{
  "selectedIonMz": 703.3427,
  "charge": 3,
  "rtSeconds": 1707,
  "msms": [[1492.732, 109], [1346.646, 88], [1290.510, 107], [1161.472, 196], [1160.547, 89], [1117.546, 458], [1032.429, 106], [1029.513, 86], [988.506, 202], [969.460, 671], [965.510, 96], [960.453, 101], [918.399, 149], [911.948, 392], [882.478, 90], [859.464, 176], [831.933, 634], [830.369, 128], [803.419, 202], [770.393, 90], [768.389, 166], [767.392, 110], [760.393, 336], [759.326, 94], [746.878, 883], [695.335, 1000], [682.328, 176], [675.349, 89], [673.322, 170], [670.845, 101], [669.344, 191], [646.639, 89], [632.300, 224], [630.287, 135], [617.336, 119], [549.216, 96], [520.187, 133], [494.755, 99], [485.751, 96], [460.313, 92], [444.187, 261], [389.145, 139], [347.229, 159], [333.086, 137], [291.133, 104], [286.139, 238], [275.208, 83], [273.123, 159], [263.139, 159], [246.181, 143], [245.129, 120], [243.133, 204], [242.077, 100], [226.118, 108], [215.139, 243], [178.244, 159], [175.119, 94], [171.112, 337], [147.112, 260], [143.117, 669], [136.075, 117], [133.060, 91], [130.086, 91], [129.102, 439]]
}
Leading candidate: GLDC[+57.0215]GISGN[+0.9840]SGKDEEKLTVK - 0.95
PTMs: carbamidomethylation on C4 and deamidation on N9 | Monoisotopic mass: 2107.0103 Da | Precursor mass error: -1.9 ppm | Bonds covered: 10 of 19 | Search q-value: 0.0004 | Precursor neutral mass: 2107.006 Da | Stretches of unproven order: G1-L2, S7-N9, S10-K16
Peak annotations:
ion	m/z
y1-H2O	129.102
y1-NH3	130.086
a2	143.117
y1	147.112
b2	171.112
y2	246.181
b3	286.139
int. DC[+57.0215]G	333.086
y3	347.229
y4	460.313
y11++	617.336
y18+++	646.639
y14++	746.878
y15++	803.419
y16++	831.933
y17++	911.948
y18-H2O++	960.453
y18++	969.460

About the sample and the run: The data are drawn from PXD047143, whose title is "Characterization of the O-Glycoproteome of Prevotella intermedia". Organism(s): Prevotella intermedia ATCC 25611 = DSM 20706. The sample was digested using trypsin. MS/MS acquired on Orbitrap Fusion Lumos.